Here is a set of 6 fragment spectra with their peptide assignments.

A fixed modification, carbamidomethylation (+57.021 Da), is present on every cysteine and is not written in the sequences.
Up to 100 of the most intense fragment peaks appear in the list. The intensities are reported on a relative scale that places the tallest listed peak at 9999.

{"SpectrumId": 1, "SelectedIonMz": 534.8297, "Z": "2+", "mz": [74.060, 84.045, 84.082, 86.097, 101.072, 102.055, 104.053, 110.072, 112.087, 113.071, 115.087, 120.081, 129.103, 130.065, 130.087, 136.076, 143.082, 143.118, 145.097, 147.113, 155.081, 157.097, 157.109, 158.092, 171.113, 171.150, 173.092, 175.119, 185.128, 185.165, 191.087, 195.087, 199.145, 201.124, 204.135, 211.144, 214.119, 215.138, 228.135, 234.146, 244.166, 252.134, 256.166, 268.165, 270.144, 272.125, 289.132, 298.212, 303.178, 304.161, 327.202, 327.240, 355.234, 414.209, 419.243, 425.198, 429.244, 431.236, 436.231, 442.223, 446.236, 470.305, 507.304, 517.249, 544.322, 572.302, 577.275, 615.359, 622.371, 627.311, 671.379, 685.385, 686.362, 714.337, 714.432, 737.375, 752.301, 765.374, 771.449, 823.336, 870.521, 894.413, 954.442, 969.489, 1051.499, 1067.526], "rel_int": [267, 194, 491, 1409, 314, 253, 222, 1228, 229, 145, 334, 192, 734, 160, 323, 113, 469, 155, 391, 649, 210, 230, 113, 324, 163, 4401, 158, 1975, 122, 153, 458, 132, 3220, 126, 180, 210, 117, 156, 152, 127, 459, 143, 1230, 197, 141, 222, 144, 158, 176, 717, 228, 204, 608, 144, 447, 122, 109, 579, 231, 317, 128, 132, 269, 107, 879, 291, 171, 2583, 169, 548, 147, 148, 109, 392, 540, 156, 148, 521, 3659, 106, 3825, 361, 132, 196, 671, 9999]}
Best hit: VVVGVAIQQR
Confidence in the match: very strong
Residues whose order the peaks leave open: none
Marked peaks: 84.045 [Imm-Q-NH3]; 86.097 [Imm-L/I]; 101.072 [Imm-Q]; 112.087 [Imm-R-NH3]; 129.103 [internal-VG-CO]; 143.118 [internal-VA-CO]; 157.097 [internal-VG]; 157.109 [y1-H2O]; 158.092 [y1-NH3]; 171.113 [internal-VA]; 171.150 [a2]; 175.119 [y1]; 185.128 [internal-AI]; 199.145 [b2]; 228.135 [internal-GVA]; 256.166 [internal-VVG]; 298.212 [b3]; 303.178 [y2]; 327.202 [internal-VGVA]; 327.240 [a4]; 355.234 [b4]; 414.209 [y3-NH3]; 431.236 [y3]; 544.322 [y4]; 615.359 [y5]; 714.432 [y6]; 771.449 [y7]; 870.521 [y8]

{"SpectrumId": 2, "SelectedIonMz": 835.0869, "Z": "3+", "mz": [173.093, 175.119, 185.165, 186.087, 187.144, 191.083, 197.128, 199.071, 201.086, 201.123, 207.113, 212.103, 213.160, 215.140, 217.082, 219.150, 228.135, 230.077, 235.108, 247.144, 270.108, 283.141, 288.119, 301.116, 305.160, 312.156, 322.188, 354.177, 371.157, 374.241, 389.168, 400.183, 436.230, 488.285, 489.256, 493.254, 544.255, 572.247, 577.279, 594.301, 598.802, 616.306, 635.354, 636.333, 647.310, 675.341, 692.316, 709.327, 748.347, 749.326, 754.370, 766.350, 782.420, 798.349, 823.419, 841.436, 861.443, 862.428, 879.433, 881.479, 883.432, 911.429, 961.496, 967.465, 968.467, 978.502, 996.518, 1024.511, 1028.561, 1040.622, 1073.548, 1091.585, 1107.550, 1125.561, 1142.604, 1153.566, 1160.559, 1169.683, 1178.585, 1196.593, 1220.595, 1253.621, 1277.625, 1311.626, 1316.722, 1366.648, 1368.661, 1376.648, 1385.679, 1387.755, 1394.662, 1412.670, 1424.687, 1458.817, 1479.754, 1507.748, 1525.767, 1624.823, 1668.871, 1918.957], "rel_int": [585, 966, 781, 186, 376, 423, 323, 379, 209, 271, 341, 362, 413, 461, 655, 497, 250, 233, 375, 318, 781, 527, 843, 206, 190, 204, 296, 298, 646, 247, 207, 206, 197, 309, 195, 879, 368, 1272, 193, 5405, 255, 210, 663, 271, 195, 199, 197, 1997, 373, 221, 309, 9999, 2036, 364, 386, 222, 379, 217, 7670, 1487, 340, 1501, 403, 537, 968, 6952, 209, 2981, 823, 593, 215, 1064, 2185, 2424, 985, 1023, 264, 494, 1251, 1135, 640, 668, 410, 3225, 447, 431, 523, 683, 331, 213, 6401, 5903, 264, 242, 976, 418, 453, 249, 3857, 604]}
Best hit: YAEAHPELLTADTIVIGDTGNFR
Confidence in the match: very strong
Residues whose order the peaks leave open: Y1-A2, E3-H5, P6-E7
Marked peaks: 173.093 [internal-TA]; 175.119 [y1]; 185.165 [internal-IV-CO]; 187.144 [internal-LT-CO]; 197.128 [internal-LT-H2O]; 199.071 [internal-DT-H2O]; 201.086 [internal-AE]; 207.113 [a2]; 213.160 [internal-IV]; 215.140 [internal-LT]; 217.082 [internal-DT]; 235.108 [b2]; 270.108 [internal-TAD-H2O]; 288.119 [internal-TAD]; 305.160 [y2-NH3]; 322.188 [y2]; 389.168 [internal-TADT]; 436.230 [y3]; 493.254 [y4]; 544.255 [a5]; 572.247 [b5]; 577.279 [y5-NH3]; 594.301 [y5]; 598.802 [b11^2]; 647.310 [b12-H2O^2]; 709.327 [y6]; 749.326 [y7-NH3]; 754.370 [b14-H2O^2]; 766.350 [y7]; 798.349 [b7]; 879.433 [y8]; 883.432 [a8]; 911.429 [b8]; 978.502 [y9]; 996.518 [a9]; 1024.511 [b9]; 1091.585 [y10]; 1107.550 [b10-H2O]; 1125.561 [b10]; 1178.585 [b11-H2O]; 1196.593 [b11]; 1311.626 [b12]; 1394.662 [b13-H2O]; 1412.670 [b13]; 1479.754 [y14]; 1507.748 [b14-H2O]; 1525.767 [b14]; 1624.823 [b15]

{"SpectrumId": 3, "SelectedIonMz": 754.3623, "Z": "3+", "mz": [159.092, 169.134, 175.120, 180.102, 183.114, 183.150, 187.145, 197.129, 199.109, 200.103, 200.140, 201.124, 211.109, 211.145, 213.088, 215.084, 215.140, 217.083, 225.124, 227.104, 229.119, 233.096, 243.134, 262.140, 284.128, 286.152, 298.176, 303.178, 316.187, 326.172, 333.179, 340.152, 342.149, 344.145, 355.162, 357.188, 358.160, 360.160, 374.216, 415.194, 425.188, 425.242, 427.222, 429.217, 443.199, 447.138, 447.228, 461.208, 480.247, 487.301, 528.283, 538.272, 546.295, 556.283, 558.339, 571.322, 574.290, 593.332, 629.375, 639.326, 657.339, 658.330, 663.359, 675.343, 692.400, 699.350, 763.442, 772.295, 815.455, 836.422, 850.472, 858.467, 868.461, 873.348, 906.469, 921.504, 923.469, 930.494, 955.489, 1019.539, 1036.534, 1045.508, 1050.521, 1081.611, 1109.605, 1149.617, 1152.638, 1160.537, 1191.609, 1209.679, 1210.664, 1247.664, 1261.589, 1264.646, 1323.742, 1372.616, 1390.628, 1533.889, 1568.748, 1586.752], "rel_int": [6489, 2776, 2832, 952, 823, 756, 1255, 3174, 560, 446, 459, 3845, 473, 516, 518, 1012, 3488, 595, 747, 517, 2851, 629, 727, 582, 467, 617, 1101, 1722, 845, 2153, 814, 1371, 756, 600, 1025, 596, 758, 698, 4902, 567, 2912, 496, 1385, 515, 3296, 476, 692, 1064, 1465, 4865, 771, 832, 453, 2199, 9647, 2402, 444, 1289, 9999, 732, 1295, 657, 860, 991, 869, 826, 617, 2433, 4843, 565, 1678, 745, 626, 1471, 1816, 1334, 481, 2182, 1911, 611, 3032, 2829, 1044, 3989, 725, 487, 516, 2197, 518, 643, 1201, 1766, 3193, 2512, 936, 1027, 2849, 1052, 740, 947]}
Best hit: EVMTITPVETDDDWAALAQR
Confidence in the match: very strong
Residues whose order the peaks leave open: E1-V2, P7-V8
Marked peaks: 159.092 [Imm-W]; 169.134 [internal-PV-CO]; 175.120 [y1]; 187.145 [internal-TI-CO]; 197.129 [internal-PV]; 199.109 [internal-TP]; 200.103 [internal-AQ]; 201.124 [a2]; 211.109 [b2-H2O]; 215.084 [internal-MT-H2O]; 215.140 [internal-TI]; 217.083 [internal-TD]; 229.119 [b2]; 233.096 [internal-MT]; 286.152 [y2-NH3]; 298.176 [internal-TPV]; 303.178 [y2]; 316.187 [internal-TIT]; 326.172 [internal-PVE]; 342.149 [b3-H2O]; 357.188 [y3-NH3]; 360.160 [b3]; 374.216 [y3]; 427.222 [internal-TPVE]; 443.199 [b4-H2O]; 447.138 [internal-TDDD]; 447.228 [internal-MTIT]; 461.208 [b4]; 487.301 [y4]; 546.295 [a5]; 556.283 [b5-H2O]; 558.339 [y5]; 574.290 [b5]; 629.375 [y6]; 675.343 [b6]; 815.455 [y7]; 1045.508 [y9]; 1160.537 [y10]; 1261.589 [y11]; 1372.616 [y12-H2O]; 1390.628 [y12]; 1568.748 [y14-H2O]; 1586.752 [y14]

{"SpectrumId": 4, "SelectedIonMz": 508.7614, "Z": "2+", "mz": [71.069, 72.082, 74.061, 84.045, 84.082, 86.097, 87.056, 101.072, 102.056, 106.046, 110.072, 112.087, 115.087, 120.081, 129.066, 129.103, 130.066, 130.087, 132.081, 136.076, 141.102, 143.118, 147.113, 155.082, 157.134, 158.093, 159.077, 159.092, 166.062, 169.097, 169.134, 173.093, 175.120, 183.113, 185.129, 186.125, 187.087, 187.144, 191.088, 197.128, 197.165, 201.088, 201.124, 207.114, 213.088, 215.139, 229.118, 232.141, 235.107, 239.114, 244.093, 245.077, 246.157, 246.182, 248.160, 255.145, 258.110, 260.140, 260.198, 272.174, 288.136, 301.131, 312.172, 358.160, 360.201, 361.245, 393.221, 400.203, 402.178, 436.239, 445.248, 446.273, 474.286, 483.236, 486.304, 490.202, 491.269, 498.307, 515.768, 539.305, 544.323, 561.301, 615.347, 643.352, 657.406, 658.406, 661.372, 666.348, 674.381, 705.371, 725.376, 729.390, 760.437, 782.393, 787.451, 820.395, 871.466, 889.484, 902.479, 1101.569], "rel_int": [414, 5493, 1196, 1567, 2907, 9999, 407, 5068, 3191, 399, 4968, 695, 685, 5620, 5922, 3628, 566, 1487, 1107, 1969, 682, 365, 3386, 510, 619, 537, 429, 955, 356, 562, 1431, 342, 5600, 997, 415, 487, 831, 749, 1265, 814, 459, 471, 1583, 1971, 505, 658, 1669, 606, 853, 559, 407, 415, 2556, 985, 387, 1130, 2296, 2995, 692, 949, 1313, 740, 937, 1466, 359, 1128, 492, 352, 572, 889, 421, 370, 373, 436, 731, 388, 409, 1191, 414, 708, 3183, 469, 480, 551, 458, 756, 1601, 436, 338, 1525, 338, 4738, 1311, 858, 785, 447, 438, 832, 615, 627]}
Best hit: TWNETIPR
Confidence in the match: very strong
Residues whose order the peaks leave open: T1-W2, T5-I6
Marked peaks: 74.061 [a1]; 84.045 [Imm-E-H2O]; 86.097 [Imm-L/I]; 87.056 [Imm-N]; 102.056 [Imm-E]; 112.087 [Imm-R-NH3]; 158.093 [y1-NH3]; 159.092 [Imm-W]; 175.120 [y1]; 255.145 [y2-NH3]; 260.140 [a2]; 272.174 [y2]; 288.136 [b2]; 402.178 [b3]; 486.304 [y4]; 615.347 [y5]; 729.390 [y6]

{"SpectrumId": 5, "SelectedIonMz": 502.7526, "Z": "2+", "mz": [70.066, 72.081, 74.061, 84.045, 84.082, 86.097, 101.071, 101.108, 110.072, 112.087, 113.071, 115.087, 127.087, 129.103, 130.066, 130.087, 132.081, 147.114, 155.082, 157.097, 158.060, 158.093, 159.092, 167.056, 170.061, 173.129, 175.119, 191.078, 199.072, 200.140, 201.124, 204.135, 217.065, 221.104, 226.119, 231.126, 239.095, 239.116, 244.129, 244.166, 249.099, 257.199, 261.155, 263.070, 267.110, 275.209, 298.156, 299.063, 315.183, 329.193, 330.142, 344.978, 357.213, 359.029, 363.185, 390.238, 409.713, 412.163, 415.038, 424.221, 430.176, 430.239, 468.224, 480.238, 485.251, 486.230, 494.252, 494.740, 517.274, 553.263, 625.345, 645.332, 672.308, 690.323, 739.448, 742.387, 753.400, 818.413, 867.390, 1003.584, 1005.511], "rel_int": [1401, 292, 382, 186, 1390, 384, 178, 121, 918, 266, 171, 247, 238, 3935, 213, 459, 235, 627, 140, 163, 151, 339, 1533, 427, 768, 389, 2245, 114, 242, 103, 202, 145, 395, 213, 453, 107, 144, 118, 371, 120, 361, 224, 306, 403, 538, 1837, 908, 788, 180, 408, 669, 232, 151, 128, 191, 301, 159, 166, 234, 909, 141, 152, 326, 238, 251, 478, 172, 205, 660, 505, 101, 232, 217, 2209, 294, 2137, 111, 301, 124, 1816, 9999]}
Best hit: WKHEYGGK
Confidence in the match: very strong
Residues whose order the peaks leave open: none
Marked peaks: 84.045 [Imm-E-H2O]; 84.082 [Imm-K-NH3]; 101.108 [Imm-K]; 110.072 [Imm-H]; 129.103 [y1-H2O]; 130.087 [y1-NH3]; 147.114 [y1]; 159.092 [Imm-W]; 204.135 [y2]; 244.129 [y3-NH3]; 261.155 [y3]; 298.156 [b2-NH3]; 315.183 [b2]; 409.713 [y7^2]; 424.221 [y4]; 553.263 [y5]; 672.308 [y6-H2O]; 690.323 [y6]; 818.413 [y7]

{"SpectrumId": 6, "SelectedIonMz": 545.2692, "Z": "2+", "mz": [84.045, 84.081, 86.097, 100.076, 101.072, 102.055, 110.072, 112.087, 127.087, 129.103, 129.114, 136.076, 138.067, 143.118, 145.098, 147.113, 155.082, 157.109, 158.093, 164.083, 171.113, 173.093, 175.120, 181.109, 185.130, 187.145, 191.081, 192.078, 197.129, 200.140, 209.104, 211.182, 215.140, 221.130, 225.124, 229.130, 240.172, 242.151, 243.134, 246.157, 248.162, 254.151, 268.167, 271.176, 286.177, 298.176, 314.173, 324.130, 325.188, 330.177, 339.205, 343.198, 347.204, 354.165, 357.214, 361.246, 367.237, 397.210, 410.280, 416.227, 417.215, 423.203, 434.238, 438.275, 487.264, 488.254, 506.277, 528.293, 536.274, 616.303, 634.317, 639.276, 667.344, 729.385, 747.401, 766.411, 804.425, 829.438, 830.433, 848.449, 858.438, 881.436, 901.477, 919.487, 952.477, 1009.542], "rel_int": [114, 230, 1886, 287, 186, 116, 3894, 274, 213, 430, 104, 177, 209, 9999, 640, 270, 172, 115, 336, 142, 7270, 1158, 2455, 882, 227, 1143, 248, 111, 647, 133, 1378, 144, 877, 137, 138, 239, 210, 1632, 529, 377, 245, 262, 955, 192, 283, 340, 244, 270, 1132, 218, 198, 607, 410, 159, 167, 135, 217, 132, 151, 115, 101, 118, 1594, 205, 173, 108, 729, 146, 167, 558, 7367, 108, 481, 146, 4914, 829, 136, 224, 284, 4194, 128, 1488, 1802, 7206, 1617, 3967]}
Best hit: HADVSEIYR
Confidence in the match: very strong
Residues whose order the peaks leave open: S5-E6, I7-Y8
Marked peaks: 84.045 [Imm-E-H2O]; 86.097 [Imm-L/I]; 102.055 [Imm-E]; 110.072 [Imm-H]; 112.087 [Imm-R-NH3]; 129.114 [Imm-R]; 136.076 [Imm-Y]; 157.109 [y1-H2O]; 158.093 [y1-NH3]; 175.120 [y1]; 181.109 [a2]; 209.104 [b2]; 324.130 [b3]; 423.203 [b4]; 434.238 [y3-NH3]; 639.276 [b6]; 667.344 [y5]; 766.411 [y6]; 881.436 [y7]; 952.477 [y8]

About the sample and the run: The sample analysed here came from Streptomyces rimosus subsp. rimosus. Proteolysis was carried out with trypsin. The instrument was Q Exactive HF. Where isotope peaks gave a fragment's charge, it was converted to its singly charged m/z.